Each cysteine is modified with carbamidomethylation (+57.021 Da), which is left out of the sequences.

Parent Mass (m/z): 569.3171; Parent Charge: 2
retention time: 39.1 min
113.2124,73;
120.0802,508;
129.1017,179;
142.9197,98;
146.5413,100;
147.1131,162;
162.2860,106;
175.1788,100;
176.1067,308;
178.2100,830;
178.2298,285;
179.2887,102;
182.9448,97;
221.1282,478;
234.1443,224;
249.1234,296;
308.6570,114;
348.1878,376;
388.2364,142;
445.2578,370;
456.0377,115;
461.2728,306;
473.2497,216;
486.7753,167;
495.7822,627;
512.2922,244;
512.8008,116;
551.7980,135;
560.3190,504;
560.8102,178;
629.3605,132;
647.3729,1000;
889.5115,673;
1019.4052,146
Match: FTK(+114.04)SVINSK (0.99)
Mods: a diglycine remnant of ubiquitin on K3 | Matched intensity: 60% | Cleavages seen: 7 of 8 | Protein match: Exosome complex exonuclease RRP44 (DIS3, Q9Y2L1) | Neutral mass: 1136.620 Da
Fragment matches:
m/z 647.3729: y6
m/z 889.5115: y7
m/z 495.7822: y8^2
m/z 120.0802: F immonium
m/z 221.1282: a2
m/z 348.1878: y3
m/z 445.2578: y7^2
m/z 461.2728: y4
m/z 249.1234: b2
m/z 234.1443: y2
m/z 473.2497: b3-H2O
m/z 129.1017: y1-H2O
m/z 486.7753: y8-H2O^2
m/z 147.1131: y1
m/z 629.3605: y6-H2O

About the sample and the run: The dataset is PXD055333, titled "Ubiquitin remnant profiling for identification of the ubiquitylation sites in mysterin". Species: Homo sapiens. Conditions of this sample: strain: HEK293T; material: cells; genotype: mysterin wild type overexpression; extract: K-ε-GG ubiquitin remnant peptide enrichment. Proteins were cut into peptides with trypsin. Instrument: Orbitrap Fusion Lumos, HCD.